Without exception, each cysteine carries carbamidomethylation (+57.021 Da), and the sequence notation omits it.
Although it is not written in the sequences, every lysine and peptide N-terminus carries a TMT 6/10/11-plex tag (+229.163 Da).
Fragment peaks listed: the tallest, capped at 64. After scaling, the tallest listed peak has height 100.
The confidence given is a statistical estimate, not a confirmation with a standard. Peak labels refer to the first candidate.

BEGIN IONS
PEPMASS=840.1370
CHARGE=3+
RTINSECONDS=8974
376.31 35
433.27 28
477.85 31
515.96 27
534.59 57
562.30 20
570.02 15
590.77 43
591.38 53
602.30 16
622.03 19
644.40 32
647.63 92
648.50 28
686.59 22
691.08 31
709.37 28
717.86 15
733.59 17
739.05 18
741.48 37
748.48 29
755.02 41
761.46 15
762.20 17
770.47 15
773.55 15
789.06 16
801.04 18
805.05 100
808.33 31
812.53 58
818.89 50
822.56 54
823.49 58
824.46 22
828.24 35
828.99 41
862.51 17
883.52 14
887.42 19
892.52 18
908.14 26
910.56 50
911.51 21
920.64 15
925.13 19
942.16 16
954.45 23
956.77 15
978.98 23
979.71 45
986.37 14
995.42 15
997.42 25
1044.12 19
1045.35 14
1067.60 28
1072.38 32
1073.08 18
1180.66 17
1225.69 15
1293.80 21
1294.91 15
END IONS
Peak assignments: {"y1": 376.31, "y2": 433.27, "y3": 562.30, "y8++": 570.02, "b9++": 590.77, "b10++": 647.63, "b11++": 691.08, "y4": 709.37, "b12++": 748.48, "b13++": 805.05, "y13++": 818.89, "y5": 823.49, "y5 isotope": 824.46, "b6": 883.52, "y6-H2O": 892.52, "y6": 910.56, "y6 isotope": 911.51, "b7": 954.45, "b16++": 978.98, "b8": 1067.60, "b18++": 1072.38, "b9": 1180.66, "y9": 1225.69, "b10": 1293.80, "b10 isotope": 1294.91}
Putative peptide: LQNGLQALLISDLSNM[+15.9949]EGK
Reliability: 0.99
Competing matches: none
Modifications: oxidation on M16
Calculated monoisotopic mass: 2517.3878 Da
Intensity explained: 45%
Bond coverage: 13 of 18
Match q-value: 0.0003
Protein's organism: Homo sapiens
Observed mass: 2517.389 Da
Order not fixed by the main ion series: L1-Q6

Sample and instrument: Taxon: Homo sapiens. Sample details: fraction: 2. Digestion enzyme: trypsin. MS2 spectra: CID, acquired on Orbitrap Fusion Lumos. The fragment scans are low resolution (about ±0.5 m/z).